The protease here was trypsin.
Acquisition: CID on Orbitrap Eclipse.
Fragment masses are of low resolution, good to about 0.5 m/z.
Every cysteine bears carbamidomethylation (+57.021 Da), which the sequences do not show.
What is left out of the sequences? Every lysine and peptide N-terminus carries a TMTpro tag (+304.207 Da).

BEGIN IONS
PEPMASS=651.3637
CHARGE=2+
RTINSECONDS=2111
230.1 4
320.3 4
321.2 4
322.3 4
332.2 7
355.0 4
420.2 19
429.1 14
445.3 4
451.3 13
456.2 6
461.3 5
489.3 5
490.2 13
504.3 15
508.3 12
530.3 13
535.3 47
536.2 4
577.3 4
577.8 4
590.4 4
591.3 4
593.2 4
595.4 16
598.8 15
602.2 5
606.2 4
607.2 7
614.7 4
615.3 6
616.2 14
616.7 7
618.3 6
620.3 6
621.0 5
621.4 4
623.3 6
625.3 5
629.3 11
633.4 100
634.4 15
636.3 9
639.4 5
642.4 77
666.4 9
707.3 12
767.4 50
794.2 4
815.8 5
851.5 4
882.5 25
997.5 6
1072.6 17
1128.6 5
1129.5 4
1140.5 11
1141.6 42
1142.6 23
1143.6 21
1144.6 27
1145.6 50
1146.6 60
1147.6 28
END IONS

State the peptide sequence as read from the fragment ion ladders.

Precursor at m/z 651.3637 and 2+, hence neutral mass 1300.713 Da.

y series, C-terminal end first, starting from the mass of water plus a proton (19.018):
y1 451.3: +432.3 = K(+304.21)
y2 508.3: +57.0 = G
y3 595.4: +87.1 = S
y4 666.4: +71.0 = A
y5 767.4: +101.0 = T
y6 882.5: +115.1 = D
Step from the final y ion to the whole peptide (MH+): 419.2 = D with the terminal +304.21

Beginning at a proton (1.007), read the b ions from the N-terminus:
b1 420.2: +419.2 = D with the terminal +304.21
b2 535.3: +115.1 = D
b3 636.3: +101.0 = T
b4 707.3: +71.0 = A
b5 794.2: +86.9 = S
b6 851.5: +57.3 = G
Between the last b ion and the whole peptide (MH+ - H2O): 432.2 = K(+304.21)

The peptide comes out as DDTASGK, calculated mass 1300.712 Da.

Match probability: 99%
Explained peaks: 642.4 is parent-H2O++ | 767.4 is y5 | 535.3 is b2 | 882.5 is y6 | 420.2 is b1 | 595.4 is y3 | 490.2 is y2-H2O | 451.3 is y1 | 707.3 is b4 | 508.3 is y2 | 666.4 is y4 | 636.3 is b3 | 618.3 is b3-H2O | 851.5 is b6 | 536.2 is b2 iso1 | 577.3 is y3-H2O | 794.2 is b5